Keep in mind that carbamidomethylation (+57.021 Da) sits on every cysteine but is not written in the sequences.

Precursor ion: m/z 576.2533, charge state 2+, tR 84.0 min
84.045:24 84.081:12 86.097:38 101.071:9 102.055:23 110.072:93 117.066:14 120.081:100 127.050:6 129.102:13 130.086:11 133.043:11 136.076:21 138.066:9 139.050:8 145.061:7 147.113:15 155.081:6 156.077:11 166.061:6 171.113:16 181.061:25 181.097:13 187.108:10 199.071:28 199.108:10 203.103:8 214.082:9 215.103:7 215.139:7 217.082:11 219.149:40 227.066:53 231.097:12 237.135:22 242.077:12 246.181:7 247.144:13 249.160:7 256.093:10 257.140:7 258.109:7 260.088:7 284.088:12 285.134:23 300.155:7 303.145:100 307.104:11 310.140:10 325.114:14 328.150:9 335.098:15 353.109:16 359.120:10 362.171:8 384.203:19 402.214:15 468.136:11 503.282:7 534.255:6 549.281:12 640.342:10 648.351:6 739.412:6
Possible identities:
1. EDGSDVFVHF	probable
Modifications: none
Formula: C52H70N12O18
Monoisotopic mass: 1150.4931 Da
Precursor mass error: -0.9 ppm
Cleavages seen: 4 of 9
Residues whose order the peaks leave open: E1-D5, H9-F10
Explained peaks: imm(E-H2O) 84.05, a1 102.06, imm(H) 110.07, imm(F) 120.08, a2 217.08, b2-H2O 227.07, DGS-H2O internal 242.08, DGS internal 260.09, b3-H2O 284.09, y2-H2O 285.13, y2 303.15, DVF internal 362.17, y3-H2O 384.20, y3 402.21, y4 549.28, y5 648.35

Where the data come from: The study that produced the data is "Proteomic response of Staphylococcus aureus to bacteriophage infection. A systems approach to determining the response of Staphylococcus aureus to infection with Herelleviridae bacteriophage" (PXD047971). Source species: Staphylococcus aureus. Enzymatic digestion was performed using trypsin. For these measurements the instrument was Q Exactive HF.